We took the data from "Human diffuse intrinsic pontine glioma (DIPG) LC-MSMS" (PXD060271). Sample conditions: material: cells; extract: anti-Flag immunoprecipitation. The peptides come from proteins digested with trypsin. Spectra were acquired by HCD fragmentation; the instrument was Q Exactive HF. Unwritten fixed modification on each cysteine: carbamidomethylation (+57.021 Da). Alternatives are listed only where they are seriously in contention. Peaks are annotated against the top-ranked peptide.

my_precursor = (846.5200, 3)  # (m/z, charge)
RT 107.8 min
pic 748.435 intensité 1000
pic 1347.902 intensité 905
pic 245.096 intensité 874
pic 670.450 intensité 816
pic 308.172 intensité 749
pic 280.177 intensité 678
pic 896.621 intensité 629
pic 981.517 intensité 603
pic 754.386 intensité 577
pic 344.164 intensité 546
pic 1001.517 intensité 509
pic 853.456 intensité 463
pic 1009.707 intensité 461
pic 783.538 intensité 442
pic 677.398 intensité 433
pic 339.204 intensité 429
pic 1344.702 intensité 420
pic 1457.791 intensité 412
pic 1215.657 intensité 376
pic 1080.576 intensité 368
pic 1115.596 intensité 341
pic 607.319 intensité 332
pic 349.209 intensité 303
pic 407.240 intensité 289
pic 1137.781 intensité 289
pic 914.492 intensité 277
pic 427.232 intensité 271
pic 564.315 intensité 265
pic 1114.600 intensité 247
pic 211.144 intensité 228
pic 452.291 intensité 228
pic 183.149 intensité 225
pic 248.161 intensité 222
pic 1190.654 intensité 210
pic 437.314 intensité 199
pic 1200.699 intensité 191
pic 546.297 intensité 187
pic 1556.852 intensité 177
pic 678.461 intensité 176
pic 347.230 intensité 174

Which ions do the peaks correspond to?
* 339.204 = b6++
* 344.164 = internal-VPM(ox)
* 347.230 = y3
* 437.314 = internal-IILP
* 452.291 = internal-PLQI
* 546.297 = b10++
* 564.315 = b5
* 670.450 = y6
* 677.398 = b6
* 678.461 = internal-PLQIIL
* 748.435 = b7
* 783.538 = y7
* 896.621 = y8
* 1009.707 = y9
* 1190.654 = b11
* 1347.902 = y12

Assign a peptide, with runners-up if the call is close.
EHLALLAVPM(ox)VPLQIILPLIISK
Reliability: 98%
Other candidates: nothing close

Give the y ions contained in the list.
y3, y6, y7, y8, y9 and y12.

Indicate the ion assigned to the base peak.
The signal at m/z 748.435 corresponds to b7, namely the first 7 residues (EHLALLA), charge 1+.

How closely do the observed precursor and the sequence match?
With a calculated m/z of 846.5216, the error comes to -1.9 ppm.